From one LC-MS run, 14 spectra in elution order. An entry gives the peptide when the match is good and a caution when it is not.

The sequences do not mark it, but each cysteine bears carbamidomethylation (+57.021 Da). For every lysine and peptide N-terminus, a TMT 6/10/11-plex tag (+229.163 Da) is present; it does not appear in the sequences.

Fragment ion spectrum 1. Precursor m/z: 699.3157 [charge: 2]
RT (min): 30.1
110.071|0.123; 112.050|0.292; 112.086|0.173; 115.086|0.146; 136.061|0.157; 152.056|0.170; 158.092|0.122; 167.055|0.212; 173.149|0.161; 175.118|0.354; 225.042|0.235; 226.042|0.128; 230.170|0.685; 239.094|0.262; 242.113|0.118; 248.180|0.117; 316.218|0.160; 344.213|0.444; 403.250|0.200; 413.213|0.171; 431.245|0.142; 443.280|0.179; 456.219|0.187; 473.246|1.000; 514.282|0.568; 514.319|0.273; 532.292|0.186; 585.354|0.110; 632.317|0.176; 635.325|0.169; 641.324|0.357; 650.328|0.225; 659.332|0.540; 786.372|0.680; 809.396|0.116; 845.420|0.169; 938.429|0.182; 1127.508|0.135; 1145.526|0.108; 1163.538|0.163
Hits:
1. NST(+79.97)PSEPGSGR, strong
Assigned peaks:
112.086 imm(R-NH3)
158.092 y1-NH3
175.118 y1
230.170 cleaved tag
242.113 int PGS
316.218 a1
344.213 b1
403.250 a2
431.245 b2
456.219 y5-NH3
473.246 y5
514.282 b3-H3PO4
650.328 precursor-H3PO4++
786.372 y8

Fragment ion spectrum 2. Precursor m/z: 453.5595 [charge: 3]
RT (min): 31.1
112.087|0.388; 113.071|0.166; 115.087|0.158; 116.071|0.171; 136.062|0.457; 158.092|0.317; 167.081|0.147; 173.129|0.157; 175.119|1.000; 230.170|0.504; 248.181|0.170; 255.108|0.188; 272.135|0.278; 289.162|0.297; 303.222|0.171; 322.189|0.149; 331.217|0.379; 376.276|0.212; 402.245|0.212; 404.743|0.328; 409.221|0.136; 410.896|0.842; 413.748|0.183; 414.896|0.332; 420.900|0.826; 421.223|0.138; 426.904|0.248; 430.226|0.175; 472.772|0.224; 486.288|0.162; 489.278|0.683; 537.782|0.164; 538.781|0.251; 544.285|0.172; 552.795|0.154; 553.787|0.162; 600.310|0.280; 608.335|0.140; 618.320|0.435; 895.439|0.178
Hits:
1. TSS(+79.97)RESLNR, weak
2. TS(+79.97)SRESLNR, weak
3. T(+79.97)SSRESLNR, very weak
Too few site-determining ions to place the modification firmly.
Assigned peaks, taking the likeliest candidate:
112.087 imm(R-NH3)
158.092 y1-NH3
175.119 y1
230.170 cleaved tag
272.135 y2-NH3
289.162 y2
303.222 a1
322.189 b4-H3PO4++
331.217 b1
402.245 y3
420.900 precursor-H3PO4+++
430.226 b6-H3PO4++
489.278 y4
600.310 y5-H2O
618.320 y5

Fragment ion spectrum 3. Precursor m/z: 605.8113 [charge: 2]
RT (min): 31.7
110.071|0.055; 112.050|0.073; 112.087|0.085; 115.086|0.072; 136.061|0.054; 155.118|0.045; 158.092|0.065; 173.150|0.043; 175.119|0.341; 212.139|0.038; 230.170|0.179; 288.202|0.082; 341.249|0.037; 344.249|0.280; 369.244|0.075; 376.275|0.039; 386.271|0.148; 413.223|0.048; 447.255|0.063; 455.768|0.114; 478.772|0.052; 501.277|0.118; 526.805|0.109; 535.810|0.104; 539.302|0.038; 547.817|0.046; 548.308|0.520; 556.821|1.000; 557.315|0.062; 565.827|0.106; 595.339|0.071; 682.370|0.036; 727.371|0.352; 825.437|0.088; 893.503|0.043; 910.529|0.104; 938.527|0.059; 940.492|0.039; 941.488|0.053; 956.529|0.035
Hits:
1. RPESGS(+79.97)IR, strong
2. RPES(+79.97)GSIR, very weak
Too few site-determining ions to place the modification firmly.
Assigned peaks, taking the likeliest candidate:
112.087 imm(R-NH3)
158.092 y1-NH3
175.119 y1
230.170 cleaved tag
288.202 y2
386.271 b1
413.223 b6-H3PO4++
501.277 y5-H3PO4
556.821 precursor-H3PO4++
595.339 b3-NH3
682.370 b4-NH3
727.371 y7-H3PO4
825.437 b6-H3PO4
938.527 b7-H3PO4

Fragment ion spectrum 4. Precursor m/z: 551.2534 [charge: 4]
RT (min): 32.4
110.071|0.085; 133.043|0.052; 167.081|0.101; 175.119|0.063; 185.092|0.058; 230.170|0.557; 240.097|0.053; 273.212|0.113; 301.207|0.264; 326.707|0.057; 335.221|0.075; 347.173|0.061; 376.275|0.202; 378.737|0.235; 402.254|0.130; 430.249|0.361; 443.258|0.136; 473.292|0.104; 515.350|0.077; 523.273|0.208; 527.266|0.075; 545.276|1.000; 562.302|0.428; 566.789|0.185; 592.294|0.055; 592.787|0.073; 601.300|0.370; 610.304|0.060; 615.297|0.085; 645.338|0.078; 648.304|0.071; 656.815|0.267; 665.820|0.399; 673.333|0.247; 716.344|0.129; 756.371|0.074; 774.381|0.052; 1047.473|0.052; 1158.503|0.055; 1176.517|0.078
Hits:
1. AEDQTES(+79.97)SCESHRK, strong
2. AEDQTESS(+79.97)CESHRK, very weak
Too few site-determining ions to place the modification firmly.
Assigned peaks, taking the likeliest candidate:
110.071 imm(H)
133.043 imm(C(cam))
230.170 cleaved tag
273.212 a1
301.207 b1
326.707 y3-NH3++
335.221 y3++
376.275 y1
378.737 y4++
402.254 a2
430.249 b2
443.258 y5++
515.350 y2-NH3
523.273 y6++
527.266 b3-H2O
545.276 b3
566.789 y7++
601.300 y8-H3PO4++
645.338 a4
665.820 y9-H3PO4++
673.333 b4
716.344 y10-H3PO4++
756.371 b5-H2O
774.381 b5

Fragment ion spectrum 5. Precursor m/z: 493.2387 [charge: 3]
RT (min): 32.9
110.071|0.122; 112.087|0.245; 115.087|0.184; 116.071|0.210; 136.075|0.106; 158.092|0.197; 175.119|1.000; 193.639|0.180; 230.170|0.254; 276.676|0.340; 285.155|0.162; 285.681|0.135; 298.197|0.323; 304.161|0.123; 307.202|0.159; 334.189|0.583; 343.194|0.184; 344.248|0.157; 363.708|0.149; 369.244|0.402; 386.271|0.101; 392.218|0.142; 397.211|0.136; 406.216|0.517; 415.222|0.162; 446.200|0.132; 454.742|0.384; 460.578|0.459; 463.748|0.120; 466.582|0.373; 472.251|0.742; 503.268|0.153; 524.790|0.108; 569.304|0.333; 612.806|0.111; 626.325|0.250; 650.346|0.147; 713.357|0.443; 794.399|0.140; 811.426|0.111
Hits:
1. RPS(+79.97)DSGPPAER, very strong
Assigned peaks:
112.087 imm(R-NH3)
158.092 y1-NH3
175.119 y1
193.639 b1++
230.170 cleaved tag
276.676 b3-H3PO4++
285.155 y5++
304.161 y2
334.189 b4-H3PO4++
386.271 b1
406.216 b6-H3PO4++
446.200 b6-H2O++
454.742 b7-H3PO4++
460.578 precursor-H3PO4+++
472.251 y4
503.268 b8-H3PO4++
569.304 y5
626.325 y6
713.357 y7
811.426 b6-H3PO4

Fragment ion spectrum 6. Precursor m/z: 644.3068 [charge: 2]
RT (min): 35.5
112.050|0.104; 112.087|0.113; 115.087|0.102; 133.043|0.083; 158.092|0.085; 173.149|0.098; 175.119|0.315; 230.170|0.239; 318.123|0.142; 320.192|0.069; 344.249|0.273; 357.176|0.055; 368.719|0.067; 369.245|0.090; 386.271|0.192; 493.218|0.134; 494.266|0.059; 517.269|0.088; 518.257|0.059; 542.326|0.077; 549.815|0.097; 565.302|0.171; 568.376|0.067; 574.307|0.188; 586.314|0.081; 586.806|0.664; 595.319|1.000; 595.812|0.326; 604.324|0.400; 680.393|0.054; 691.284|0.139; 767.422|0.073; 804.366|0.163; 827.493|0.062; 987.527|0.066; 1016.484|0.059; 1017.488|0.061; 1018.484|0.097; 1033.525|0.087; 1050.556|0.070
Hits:
1. RLS(+79.97)ESACR, very strong
Assigned peaks:
112.087 imm(R-NH3)
133.043 imm(C(cam))
158.092 y1-NH3
175.119 y1
230.170 cleaved tag
318.123 y2-NH3
386.271 b1
493.218 y4
568.376 b3-H3PO4
595.319 precursor-H3PO4++
691.284 y6-H3PO4
804.366 y7-H3PO4

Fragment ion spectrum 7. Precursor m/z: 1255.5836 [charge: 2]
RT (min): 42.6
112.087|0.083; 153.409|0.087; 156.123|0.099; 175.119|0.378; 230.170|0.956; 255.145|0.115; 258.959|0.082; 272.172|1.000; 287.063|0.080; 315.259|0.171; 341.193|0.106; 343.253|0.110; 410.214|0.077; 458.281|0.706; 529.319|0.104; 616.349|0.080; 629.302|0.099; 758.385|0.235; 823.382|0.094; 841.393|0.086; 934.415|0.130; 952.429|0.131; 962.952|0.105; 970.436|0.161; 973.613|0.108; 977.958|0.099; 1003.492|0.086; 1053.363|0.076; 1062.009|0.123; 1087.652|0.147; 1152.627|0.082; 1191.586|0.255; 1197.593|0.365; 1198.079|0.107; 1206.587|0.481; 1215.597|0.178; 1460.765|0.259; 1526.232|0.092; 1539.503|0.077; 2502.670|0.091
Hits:
1. IDASKNEEDEGHSNSS(+79.97)PR, strong
Assigned peaks:
112.087 imm(R-NH3)
175.119 y1
230.170 cleaved tag
255.145 y2-NH3
272.172 y2
315.259 a1
341.193 y3-H3PO4
343.253 b1
458.281 b2
529.319 b3
616.349 b4
629.302 y6-H3PO4
823.382 y8-H3PO4
952.429 y9-H3PO4
973.613 b5
977.958 y16-H3PO4++
1087.652 b6
1206.587 precursor-H3PO4++
1460.765 b9

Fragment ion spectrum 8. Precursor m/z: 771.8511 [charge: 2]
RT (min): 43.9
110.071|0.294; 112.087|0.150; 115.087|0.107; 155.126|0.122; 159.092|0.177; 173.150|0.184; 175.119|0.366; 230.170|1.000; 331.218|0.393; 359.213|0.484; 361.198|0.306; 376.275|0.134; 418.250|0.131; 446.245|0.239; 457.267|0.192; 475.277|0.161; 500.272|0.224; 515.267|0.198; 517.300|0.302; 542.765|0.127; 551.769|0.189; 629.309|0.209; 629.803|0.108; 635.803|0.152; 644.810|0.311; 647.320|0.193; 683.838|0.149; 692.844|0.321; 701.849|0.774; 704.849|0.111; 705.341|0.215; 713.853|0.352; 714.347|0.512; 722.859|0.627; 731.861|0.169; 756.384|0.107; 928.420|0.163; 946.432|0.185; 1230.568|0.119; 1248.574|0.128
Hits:
1. ESSNPS(+79.97)DRWR, very strong
Assigned peaks:
112.087 imm(R-NH3)
159.092 imm(W)
175.119 y1
230.170 cleaved tag
331.218 a1
359.213 b1
361.198 y2
418.250 a2
446.245 b2
500.272 y3-NH3
515.267 b3-H2O
517.300 y3
542.765 b8-H3PO4++
629.309 b4-H2O
635.803 b9-H3PO4++
647.320 b4
722.859 precursor-H3PO4++
928.420 b7-H3PO4

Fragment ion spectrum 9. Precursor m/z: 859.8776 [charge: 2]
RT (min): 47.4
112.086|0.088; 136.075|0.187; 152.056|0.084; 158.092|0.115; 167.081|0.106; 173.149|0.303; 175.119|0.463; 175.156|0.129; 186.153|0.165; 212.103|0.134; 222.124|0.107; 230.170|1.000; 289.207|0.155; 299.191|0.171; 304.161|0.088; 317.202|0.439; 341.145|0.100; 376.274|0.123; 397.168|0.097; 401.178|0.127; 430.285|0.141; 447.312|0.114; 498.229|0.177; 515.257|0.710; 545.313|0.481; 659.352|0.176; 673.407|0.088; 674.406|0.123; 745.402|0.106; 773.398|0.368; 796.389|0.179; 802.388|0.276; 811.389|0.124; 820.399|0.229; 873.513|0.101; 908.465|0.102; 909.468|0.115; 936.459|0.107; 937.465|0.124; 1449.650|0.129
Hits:
1. SLDNNYST(+79.97)PNER, moderate
2. SLDNNYS(+79.97)TPNER, very weak
Too few site-determining ions to place the modification firmly.
Assigned peaks, taking the likeliest candidate:
112.086 imm(R-NH3)
136.075 imm(Y)
158.092 y1-NH3
175.119 y1
212.103 int PN
230.170 cleaved tag
289.207 a1
304.161 y2
317.202 b1
341.145 int PNE
401.178 y3-NH3
430.285 b2
498.229 y4-NH3
515.257 y4
545.313 b3
659.352 b4
745.402 a5
773.398 b5
908.465 a6
909.468 a6 13C
936.459 b6
937.465 b6 13C

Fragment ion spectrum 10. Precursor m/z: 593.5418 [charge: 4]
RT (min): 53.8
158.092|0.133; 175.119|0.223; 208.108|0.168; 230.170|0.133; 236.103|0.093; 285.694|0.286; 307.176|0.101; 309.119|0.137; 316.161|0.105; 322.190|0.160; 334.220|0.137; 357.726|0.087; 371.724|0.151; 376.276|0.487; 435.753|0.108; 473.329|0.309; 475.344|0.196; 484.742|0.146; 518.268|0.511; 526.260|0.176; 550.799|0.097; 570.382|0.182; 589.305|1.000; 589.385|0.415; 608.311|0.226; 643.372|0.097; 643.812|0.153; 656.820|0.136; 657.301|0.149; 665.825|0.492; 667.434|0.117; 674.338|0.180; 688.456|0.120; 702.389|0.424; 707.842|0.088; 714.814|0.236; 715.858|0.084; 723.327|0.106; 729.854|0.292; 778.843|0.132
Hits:
1. S(+79.97)RTSVQTEDDQLIAGQSAR, weak
2. SRTS(+79.97)VQTEDDQLIAGQSAR, very weak
3. SRT(+79.97)SVQTEDDQLIAGQSAR, very weak
Too few site-determining ions to place the modification firmly.
Assigned peaks, taking the likeliest candidate:
158.092 y1-NH3
175.119 y1
230.170 cleaved tag
316.161 y3-NH3
322.190 b4-H3PO4++
371.724 b5-H3PO4++
435.753 b6-H3PO4++
484.742 b6++
518.268 y5
526.260 b7-H2O++
550.799 b8-H3PO4++
589.305 y6
608.311 b9-H3PO4++
643.372 b4-H3PO4
657.301 b9++
665.825 b10-H3PO4++
702.389 y7
714.814 b10++
729.854 b11-H3PO4++
778.843 b11++

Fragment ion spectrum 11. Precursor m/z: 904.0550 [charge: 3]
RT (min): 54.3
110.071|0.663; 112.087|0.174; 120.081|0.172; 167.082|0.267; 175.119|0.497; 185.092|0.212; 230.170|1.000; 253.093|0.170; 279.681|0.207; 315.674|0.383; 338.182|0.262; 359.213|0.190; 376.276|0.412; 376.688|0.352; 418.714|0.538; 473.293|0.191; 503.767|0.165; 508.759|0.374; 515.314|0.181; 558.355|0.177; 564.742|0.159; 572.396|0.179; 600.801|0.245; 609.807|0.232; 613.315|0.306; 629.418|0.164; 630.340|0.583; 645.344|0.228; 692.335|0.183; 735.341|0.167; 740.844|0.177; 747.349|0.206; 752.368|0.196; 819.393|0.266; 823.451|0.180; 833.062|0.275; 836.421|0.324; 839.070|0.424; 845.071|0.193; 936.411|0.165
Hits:
1. ERDHS(+79.97)PTPSVFNS(+79.97)DEERYR, weak
2. ERDHS(+79.97)PTPS(+79.97)VFNSDEERYR, very weak
3. ERDHS(+79.97)PT(+79.97)PSVFNSDEERYR, very weak
Too few site-determining ions to place the modification firmly.
Assigned peaks, taking the likeliest candidate:
110.071 imm(H)
112.087 imm(R-NH3)
120.081 imm(F)
167.082 int PS-H2O
175.119 y1
185.092 int PS
230.170 cleaved tag
253.093 int DH
315.674 b3++
338.182 y2
359.213 b1
376.688 y5++
418.714 b5-H3PO4++
515.314 b2
609.807 b9-H3PO4++
613.315 b3-NH3
630.340 b3
735.341 y5-NH3
740.844 y12-H3PO4++
752.368 y5
836.421 b5-H3PO4
936.411 y7-H3PO4

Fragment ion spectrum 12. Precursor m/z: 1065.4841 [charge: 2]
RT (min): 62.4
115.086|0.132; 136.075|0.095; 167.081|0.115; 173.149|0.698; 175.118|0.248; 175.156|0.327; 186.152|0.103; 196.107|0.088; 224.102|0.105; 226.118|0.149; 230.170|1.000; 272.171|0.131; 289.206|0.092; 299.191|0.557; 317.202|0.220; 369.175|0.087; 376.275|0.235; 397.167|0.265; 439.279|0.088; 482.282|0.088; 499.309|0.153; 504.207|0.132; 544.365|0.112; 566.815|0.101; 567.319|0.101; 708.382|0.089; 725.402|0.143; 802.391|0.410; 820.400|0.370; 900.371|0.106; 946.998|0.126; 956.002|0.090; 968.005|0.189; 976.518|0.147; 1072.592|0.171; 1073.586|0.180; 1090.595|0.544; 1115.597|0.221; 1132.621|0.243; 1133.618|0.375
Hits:
1. S(+79.97)PSFGDPQLS(+79.97)PEARPR, strong
Assigned peaks:
175.118 y1
230.170 cleaved tag
272.171 y2
369.175 a1
397.167 b1
482.282 y4-NH3
499.309 y4
504.207 int PSFGD
566.815 y10-H3PO4++
567.319 y10-H3PO4++ 13C
708.382 y6-NH3
725.402 y6
802.391 b6-H3PO4
900.371 b6
1132.621 y10-H3PO4

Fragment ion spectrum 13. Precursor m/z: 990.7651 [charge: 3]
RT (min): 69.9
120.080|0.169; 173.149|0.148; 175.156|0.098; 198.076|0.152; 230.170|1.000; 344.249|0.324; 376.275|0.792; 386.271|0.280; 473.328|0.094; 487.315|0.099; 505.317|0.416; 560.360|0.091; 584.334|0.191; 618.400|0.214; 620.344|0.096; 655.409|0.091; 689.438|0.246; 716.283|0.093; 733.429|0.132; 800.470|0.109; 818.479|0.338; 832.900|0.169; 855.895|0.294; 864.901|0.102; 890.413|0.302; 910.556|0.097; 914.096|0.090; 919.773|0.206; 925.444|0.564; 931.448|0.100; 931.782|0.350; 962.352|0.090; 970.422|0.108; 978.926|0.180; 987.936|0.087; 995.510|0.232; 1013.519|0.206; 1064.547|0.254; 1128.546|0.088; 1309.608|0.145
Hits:
1. RES(+79.97)VAS(+79.97)GDDRAEEDMDEAIEK, very strong
Assigned peaks:
230.170 cleaved tag
376.275 y1
386.271 b1
487.315 a2
505.317 y2
584.334 b3-H3PO4
618.400 y3
689.438 y4
800.470 y5-H2O
818.479 y5
832.900 y12++
890.413 y13++
1064.547 y7

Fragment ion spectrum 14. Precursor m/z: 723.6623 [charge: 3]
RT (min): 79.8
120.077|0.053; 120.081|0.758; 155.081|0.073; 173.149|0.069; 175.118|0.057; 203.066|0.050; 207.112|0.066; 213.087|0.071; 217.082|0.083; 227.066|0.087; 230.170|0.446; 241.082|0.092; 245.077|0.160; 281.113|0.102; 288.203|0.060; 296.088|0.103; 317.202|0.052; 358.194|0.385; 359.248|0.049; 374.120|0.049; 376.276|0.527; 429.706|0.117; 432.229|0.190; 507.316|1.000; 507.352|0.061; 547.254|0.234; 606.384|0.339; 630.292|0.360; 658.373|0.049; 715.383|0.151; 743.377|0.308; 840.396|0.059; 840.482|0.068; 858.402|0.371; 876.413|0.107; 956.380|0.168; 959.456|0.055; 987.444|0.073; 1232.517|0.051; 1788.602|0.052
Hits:
1. SDDT(+79.97)LDEEDSFVMK, very strong
Assigned peaks:
120.081 imm(F)
203.066 int DS
217.082 int DE-CO
227.066 int DE-H2O
230.170 cleaved tag
245.077 int DE
317.202 b1
359.248 y1-NH3
374.120 int DEE
376.276 y1
432.229 b2
507.316 y2
547.254 b3
606.384 y3
630.292 b4-H3PO4
743.377 b5-H3PO4
840.482 y5
858.402 b6-H3PO4
956.380 b6
987.444 b7-H3PO4

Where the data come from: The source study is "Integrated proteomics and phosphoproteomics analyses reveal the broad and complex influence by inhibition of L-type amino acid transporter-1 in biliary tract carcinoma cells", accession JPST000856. Sample source (organism): Homo sapiens. Four biliary tract cancer cell lines were treated with the LAT1-specific inhibitor JPH203 to examine changes in protein expression and phosphorylation signalling. Treated and control samples of each cell line were labelled with tandem mass tags and analysed as whole proteome and as IMAC-enriched phosphoproteome, each labelled set split into several fractions. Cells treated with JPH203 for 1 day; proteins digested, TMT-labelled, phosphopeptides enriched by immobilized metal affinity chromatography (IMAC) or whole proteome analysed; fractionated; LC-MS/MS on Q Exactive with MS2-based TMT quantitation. Sample details: strain: HuCCT1; material: biliary tract cancer cells; extract: IMAC phosphopeptide enrichment. Protease: trypsin. Data acquired on Q Exactive.